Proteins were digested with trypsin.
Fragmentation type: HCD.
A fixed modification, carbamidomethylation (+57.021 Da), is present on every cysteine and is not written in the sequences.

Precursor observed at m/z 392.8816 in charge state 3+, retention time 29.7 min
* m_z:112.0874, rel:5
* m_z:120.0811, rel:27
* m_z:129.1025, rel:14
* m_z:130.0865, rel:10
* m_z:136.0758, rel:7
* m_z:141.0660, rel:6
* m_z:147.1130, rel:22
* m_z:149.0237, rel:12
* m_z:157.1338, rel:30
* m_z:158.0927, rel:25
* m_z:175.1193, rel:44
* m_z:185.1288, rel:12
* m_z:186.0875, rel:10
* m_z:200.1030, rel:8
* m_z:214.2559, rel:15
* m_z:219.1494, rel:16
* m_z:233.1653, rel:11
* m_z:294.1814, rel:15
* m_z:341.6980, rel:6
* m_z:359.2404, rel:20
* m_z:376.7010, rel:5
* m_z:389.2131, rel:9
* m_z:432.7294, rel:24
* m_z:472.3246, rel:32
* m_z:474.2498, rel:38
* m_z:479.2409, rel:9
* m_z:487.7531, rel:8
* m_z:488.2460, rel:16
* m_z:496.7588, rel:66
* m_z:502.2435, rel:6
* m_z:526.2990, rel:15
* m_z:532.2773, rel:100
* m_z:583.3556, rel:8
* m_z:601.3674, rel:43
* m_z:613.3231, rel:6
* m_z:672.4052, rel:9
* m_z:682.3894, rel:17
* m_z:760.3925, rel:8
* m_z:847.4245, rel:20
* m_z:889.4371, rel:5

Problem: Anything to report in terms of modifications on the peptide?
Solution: No reportable modification.

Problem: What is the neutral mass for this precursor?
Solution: A neutral mass of 1175.623 Da follows from (m/z − 1.00728) × 3.

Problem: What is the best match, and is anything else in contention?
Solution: LAQSFRPAMR, secure

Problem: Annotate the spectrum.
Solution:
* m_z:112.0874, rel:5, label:imm R-NH3
* m_z:120.0811, rel:27, label:imm F
* m_z:129.1025, rel:14, label:none
* m_z:130.0865, rel:10, label:none
* m_z:136.0758, rel:7, label:none
* m_z:141.0660, rel:6, label:none
* m_z:147.1130, rel:22, label:none
* m_z:149.0237, rel:12, label:none
* m_z:157.1338, rel:30, label:a2
* m_z:158.0927, rel:25, label:y1-NH3
* m_z:175.1193, rel:44, label:y1
* m_z:185.1288, rel:12, label:b2
* m_z:186.0875, rel:10, label:none
* m_z:200.1030, rel:8, label:int. AQ
* m_z:214.2559, rel:15, label:none
* m_z:219.1494, rel:16, label:none
* m_z:233.1653, rel:11, label:none
* m_z:294.1814, rel:15, label:none
* m_z:341.6980, rel:6, label:none
* m_z:359.2404, rel:20, label:none
* m_z:376.7010, rel:5, label:none
* m_z:389.2131, rel:9, label:y6^2
* m_z:432.7294, rel:24, label:y7^2
* m_z:472.3246, rel:32, label:none
* m_z:474.2498, rel:38, label:y4
* m_z:479.2409, rel:9, label:none
* m_z:487.7531, rel:8, label:y8-H2O^2
* m_z:488.2460, rel:16, label:y8-NH3^2
* m_z:496.7588, rel:66, label:y8^2
* m_z:502.2435, rel:6, label:none
* m_z:526.2990, rel:15, label:none
* m_z:532.2773, rel:100, label:y9^2
* m_z:583.3556, rel:8, label:none
* m_z:601.3674, rel:43, label:none
* m_z:613.3231, rel:6, label:y5-NH3
* m_z:672.4052, rel:9, label:none
* m_z:682.3894, rel:17, label:none
* m_z:760.3925, rel:8, label:y6-NH3
* m_z:847.4245, rel:20, label:y7-NH3
* m_z:889.4371, rel:5, label:none
Likely also present: NAEIALR [z=2] - b2 186.09, y3 359.24, y4 472.32, y5 601.37, y6 672.41